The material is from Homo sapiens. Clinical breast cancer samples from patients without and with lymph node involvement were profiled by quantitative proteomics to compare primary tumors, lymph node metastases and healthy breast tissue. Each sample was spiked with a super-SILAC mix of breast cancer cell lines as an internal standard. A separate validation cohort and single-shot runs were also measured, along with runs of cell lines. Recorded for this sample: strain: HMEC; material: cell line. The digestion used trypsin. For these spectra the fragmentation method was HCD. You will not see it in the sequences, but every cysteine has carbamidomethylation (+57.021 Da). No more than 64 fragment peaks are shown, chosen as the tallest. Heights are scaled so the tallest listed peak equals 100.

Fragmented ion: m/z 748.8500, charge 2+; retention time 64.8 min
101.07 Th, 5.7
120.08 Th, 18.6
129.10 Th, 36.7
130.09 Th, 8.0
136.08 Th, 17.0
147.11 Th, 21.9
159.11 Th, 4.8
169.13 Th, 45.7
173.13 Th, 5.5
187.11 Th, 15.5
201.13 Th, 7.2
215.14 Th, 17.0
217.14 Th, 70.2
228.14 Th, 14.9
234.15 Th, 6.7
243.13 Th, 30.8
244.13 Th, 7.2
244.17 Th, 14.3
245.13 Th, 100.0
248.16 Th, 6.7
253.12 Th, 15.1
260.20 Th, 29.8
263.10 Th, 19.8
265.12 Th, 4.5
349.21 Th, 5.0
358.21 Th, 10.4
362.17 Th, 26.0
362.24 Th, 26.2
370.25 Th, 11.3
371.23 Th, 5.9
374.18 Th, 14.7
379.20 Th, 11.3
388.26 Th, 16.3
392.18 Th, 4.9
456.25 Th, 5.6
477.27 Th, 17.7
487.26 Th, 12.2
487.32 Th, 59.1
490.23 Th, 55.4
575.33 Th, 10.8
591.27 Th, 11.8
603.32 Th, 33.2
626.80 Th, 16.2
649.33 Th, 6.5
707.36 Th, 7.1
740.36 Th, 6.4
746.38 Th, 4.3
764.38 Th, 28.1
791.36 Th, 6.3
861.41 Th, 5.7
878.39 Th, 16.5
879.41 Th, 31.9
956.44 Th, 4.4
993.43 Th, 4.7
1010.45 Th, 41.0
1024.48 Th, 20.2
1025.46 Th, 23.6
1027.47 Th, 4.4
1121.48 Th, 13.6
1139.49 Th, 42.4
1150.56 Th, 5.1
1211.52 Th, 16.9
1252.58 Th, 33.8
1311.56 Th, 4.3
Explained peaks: 147.11 -> y_1 +K, 234.15 -> y_2 +S, 362.24 -> y_3 +K, 477.27 -> y_4 +N[Deamidated], 707.36 -> y_6 +TE, 764.38 -> y_7 +G, 879.41 -> y_8 +D, 1010.45 -> y_9 +M, 1139.49 -> y_10 +E, 1252.58 -> y_11 +I, 626.80 -> y_11(2+), 245.13 -> b_2 +LM, 358.21 -> b_3 +I, 487.26 -> b_4 +E, 129.10 -> y_1-H2O, 130.09 -> y_1-NH3, 746.38 -> y_7-H2O, 374.18 -> y_7-NH3(2+), 861.41 -> y_8-H2O, 993.43 -> y_9-NH3, 1121.48 -> y_10-H2O, 217.14 -> a_2, 215.14 -> int IE-CO, 243.13 -> int IE
Possible peptides:
1. LMIEMDGTEN[Deamidated]KSK (prob. 0.90)
Calculated monoisotopic mass: 1495.6898 Da
Explained intensity: 50%
Backbone bonds with an ion: 10 of 12
Observed mass: 1495.685 Da
Residues whose order the peaks leave open: L1-M2, T8-E9